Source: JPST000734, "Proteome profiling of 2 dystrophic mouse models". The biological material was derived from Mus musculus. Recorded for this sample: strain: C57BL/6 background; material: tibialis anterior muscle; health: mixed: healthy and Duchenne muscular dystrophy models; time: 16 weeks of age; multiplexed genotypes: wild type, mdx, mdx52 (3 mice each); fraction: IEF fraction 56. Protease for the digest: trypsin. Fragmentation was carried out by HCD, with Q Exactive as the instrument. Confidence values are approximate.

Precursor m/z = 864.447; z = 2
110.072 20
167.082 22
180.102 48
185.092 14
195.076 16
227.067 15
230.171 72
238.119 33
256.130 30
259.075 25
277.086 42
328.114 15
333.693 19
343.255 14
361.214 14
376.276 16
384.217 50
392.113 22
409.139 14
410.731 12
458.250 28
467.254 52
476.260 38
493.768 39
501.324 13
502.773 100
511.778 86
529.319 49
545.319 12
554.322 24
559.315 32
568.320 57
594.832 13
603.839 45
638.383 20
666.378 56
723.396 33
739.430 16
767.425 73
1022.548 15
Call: (tmt)-IGEHTPSALAIM(ox)EN
Estimated confidence: 99%
PTMs: a TMT 6/10/11-plex tag on the N-terminus and oxidation on M12; Chemical formula: C71[13C]4H123N18[15N]O25S; Calculated monoisotopic mass: 1726.8763 Da; Intensity explained: 74%; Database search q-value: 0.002; Protein match: Fructose-bisphosphate aldolase A (Aldoa, P05064); Protein positions: 154-167; Specificity: one end was not made by the enzyme; Residues the ladder does not order: G2-E3, P6-S7, M12-N14
Assignments: imm. H 110.072, internal PS-H2O 167.082, internal PS 185.092, whole tag 230.171, internal PSA-H2O 238.119, internal PSA 256.130, internal M(ox)E-H2O 259.075, internal M(ox)E 277.086, b1+ 343.255, y3-NH3+ 392.113, y3+ 409.139, b7-H2O++ 467.254, b7++ 476.260, a3+ 501.324, b8-H2O++ 502.773, b8++ 511.778, b3+ 529.319, b9-H2O++ 559.315, b9++ 568.320, b10-H2O++ 594.832, b10++ 603.839, a4+ 638.383, b4+ 666.378, a5+ 739.430, b5+ 767.425, b8+ 1022.548